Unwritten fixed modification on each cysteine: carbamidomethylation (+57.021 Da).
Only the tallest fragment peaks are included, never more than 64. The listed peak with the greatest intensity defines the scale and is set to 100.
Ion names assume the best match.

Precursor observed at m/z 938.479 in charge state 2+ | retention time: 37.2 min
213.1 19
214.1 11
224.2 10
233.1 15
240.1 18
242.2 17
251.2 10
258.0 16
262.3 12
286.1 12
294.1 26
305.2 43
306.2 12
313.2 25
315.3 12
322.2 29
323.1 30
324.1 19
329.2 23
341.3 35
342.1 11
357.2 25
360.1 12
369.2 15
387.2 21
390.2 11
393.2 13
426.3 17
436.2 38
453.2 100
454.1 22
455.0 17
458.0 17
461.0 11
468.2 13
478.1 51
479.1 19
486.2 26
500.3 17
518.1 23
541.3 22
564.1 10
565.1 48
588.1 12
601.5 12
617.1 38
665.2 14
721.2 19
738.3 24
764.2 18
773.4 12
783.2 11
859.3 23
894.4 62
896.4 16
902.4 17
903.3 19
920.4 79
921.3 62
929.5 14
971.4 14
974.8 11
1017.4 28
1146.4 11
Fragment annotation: 224.2 = b(2)-H2O; 242.2 = b(2); 294.1 = y(2); 313.2 = a(3); 323.1 = b(3)-H2O; 341.3 = b(3); 426.3 = a(4); 436.2 = b(4)-H2O; 478.1 = y(4); 479.1 = y(4) isotope; 565.1 = y(5); 601.5 = b(5); 773.4 = y(7); 859.3 = b(7); 902.4 = y(8); 929.5 = prec-H2O 2+; 1017.4 = y(9); 1146.4 = y(10)
Peptide: KLVLFEEDEHASPSFK - 99%
Modified residues: none
Elemental formula: C86H130N20O27
Explained intensity: 30%
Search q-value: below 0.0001

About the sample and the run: The specimen is from Bacillus subtilis subsp. subtilis NCIB 3610 = ATCC 6051 = DSM 10. Sample details: strain: NCIB 3610; material: pellicle biofilm cells; time: 28 h. Proteins were proteolysed with trypsin. Acquired with HCD fragmentation. Fragment masses are of low resolution, good to about 0.5 m/z.